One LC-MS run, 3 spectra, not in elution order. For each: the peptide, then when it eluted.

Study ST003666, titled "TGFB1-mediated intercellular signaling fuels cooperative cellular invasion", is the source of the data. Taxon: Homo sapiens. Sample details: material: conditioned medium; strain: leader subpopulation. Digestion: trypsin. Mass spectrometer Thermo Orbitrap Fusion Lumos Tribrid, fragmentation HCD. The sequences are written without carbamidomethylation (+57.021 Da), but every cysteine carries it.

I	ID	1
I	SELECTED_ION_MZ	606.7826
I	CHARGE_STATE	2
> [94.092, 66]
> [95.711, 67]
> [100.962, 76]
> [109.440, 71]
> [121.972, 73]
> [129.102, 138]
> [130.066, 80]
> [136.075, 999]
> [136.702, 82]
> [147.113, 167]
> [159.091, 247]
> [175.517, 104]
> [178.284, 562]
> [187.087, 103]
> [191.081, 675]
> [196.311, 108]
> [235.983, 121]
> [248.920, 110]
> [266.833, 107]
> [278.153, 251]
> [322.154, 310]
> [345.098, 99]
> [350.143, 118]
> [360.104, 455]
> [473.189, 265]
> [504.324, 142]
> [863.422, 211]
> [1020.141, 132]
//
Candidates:
* YWDEDLLMK [very high]
Fragment ions:
* 129.102 = y1-H2O
* 136.075 = imm Y
* 147.113 = y1
* 159.091 = imm W
* 278.153 = y2
* 322.154 = a2
* 350.143 = b2
* 360.104 = int DED
* 473.189 = int DEDL
* 504.324 = y4
* 863.422 = y7
RT (min): 37.0

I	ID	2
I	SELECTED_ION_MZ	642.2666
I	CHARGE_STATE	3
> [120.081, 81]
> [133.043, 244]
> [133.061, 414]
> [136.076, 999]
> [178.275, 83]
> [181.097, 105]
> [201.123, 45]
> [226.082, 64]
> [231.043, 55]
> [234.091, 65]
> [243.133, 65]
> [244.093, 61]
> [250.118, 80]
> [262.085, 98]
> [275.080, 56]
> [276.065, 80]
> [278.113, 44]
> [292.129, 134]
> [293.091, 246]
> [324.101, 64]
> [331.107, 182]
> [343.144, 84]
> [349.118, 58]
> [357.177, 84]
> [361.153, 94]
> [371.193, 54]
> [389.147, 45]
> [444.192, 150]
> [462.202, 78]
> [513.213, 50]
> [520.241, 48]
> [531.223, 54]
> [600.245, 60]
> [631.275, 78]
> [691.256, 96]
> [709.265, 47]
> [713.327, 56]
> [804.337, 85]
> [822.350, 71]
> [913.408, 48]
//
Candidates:
* CTSICSLYQLENYCN [very high]
Fragment ions:
* 133.043 = a1
* 133.061 = y1
* 136.076 = imm Y
* 201.123 = int SI
* 226.082 = int EN-H2O
* 234.091 = a2
* 243.133 = int LE
* 244.093 = int EN
* 250.118 = int NY-CO
* 262.085 = b2
* 275.080 = y2-H2O
* 276.065 = y2-NH3
* 278.113 = int NY
* 292.129 = int YQ
* 293.091 = y2
* 324.101 = int YC
* 331.107 = b3-H2O
* 343.144 = int SIC-H2O
* 349.118 = b3
* 357.177 = int LEN
* 361.153 = int SIC
* 371.193 = int QLE
* 444.192 = b4-H2O
* 462.202 = b4
* 520.241 = int LENY
* 691.256 = b6-H2O
* 709.265 = b6
* 804.337 = b7-H2O
* 822.350 = b7
RT (min): 43.6

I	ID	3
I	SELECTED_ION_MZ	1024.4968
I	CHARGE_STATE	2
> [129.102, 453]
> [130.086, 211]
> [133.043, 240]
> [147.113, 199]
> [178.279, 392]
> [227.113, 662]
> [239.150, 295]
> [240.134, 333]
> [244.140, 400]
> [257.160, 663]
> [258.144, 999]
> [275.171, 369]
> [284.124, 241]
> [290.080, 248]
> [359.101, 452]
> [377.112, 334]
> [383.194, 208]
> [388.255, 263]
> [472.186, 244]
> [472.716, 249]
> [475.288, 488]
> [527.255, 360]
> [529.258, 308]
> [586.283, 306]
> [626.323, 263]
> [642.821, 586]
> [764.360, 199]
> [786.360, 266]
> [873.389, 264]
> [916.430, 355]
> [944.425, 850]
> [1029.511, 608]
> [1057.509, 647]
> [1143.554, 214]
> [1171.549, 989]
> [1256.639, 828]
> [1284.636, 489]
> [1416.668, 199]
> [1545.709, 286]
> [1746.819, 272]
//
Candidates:
* SRPGEVCSALNLCESLQK [very high]
Fragment ions:
* 129.102 = y1-H2O
* 130.086 = y1-NH3
* 133.043 = imm C(cam)
* 147.113 = y1
* 227.113 = b2-NH3
* 244.140 = b2
* 257.160 = y2-H2O
* 258.144 = y2-NH3
* 275.171 = y2
* 284.124 = int PGE
* 290.080 = int CE
* 359.101 = int CES-H2O
* 377.112 = int CES
* 383.194 = int PGEV
* 388.255 = y3
* 472.716 = b9²⁺
* 475.288 = y4
* 527.255 = b5
* 529.258 = b10²⁺
* 586.283 = b11²⁺
* 626.323 = b6
* 642.821 = b12²⁺
* 764.360 = y6
* 786.360 = b7
* 873.389 = b8
* 916.430 = a9
* 944.425 = b9
* 1029.511 = a10
* 1057.509 = b10
* 1143.554 = a11
* 1171.549 = b11
* 1256.639 = a12
* 1284.636 = b12
RT (min): 27.0